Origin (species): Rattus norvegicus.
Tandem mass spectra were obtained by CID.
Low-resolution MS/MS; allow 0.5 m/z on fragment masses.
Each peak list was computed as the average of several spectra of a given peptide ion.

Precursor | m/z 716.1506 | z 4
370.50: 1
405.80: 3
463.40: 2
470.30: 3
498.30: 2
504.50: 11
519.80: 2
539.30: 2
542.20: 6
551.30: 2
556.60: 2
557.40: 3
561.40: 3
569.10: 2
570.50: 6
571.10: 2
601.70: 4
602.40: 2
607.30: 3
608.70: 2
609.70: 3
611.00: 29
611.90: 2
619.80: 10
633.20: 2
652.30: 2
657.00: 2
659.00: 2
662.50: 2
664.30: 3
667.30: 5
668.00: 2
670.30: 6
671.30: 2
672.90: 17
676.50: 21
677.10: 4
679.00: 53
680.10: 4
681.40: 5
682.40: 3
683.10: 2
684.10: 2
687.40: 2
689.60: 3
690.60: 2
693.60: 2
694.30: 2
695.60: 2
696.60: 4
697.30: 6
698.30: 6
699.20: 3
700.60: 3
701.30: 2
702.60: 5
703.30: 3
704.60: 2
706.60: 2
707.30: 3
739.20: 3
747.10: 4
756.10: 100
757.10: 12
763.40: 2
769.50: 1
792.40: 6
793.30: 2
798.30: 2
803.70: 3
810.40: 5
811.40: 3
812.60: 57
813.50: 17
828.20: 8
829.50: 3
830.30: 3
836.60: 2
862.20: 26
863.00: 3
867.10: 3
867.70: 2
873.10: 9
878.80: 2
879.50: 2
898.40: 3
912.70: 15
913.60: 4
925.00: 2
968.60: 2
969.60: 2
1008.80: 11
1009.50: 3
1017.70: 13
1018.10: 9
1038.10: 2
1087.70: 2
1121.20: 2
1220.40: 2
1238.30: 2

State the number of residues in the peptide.
The peptide has 26 residues.

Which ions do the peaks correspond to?
y13^3 504.50
b12^2 619.80
b6 670.30
b6 isotope 671.30
y18-H2O^3 or y18-NH3^3 672.90
b13^2 676.50
y18^3 679.00
b7-H2O 739.20
y13^2 756.10
y14^2 812.60
b8 828.20
y15^2 862.20
y16^2 912.70
y18-H2O^2 or y18-NH3^2 1008.80
y18^2 1017.70

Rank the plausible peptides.
VQELSLSAPLTVLPTVTC[Carbamidomethyl]EHTIAILR [confident]

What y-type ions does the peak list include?
y13, y14, y15, y16 and y18.

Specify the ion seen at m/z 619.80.
m/z 619.80 is labelled b12^2, which refers to the first 12 residues (VQELSLSAPLTV), charge 2+.

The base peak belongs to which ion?
The peak at m/z 756.10 is the ion y13^2, which here means the last 13 residues (PTVTCEHTIAILR), charge 2+.

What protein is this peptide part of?
Cystathionine beta-synthase (Cbs, P32232), residues 410 to 435.